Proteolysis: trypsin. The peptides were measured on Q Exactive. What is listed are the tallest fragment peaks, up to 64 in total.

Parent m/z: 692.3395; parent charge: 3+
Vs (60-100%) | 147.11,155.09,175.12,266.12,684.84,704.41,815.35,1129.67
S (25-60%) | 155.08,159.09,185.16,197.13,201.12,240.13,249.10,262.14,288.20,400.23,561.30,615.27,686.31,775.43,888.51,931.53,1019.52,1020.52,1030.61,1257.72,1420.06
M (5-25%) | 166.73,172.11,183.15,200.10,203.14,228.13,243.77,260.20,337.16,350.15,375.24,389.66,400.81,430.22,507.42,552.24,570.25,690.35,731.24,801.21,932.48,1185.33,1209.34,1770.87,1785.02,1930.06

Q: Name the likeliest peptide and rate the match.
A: HQAFMAELQSNKEWLDK
Reliability: 99%

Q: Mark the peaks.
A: [(147.11, "y1"), (159.09, "immonium W"), (249.10, "b2-NH3"), (262.14, "y2"), (266.12, "b2"), (337.16, "b3"), (350.15, "internal AFM"), (561.30, "y4"), (615.27, "b5"), (686.31, "b6"), (690.35, "y5"), (815.35, "b7"), (932.48, "y7"), (1019.52, "y8")]

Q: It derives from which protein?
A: Spectrin beta chain (LOC127373463, A0A8C4HQD9), residues 1347 to 1363; number of other genes with the same peptide: 4.

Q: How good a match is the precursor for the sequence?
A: By calculation the m/z is 692.3387, which means an error of +1.2 ppm.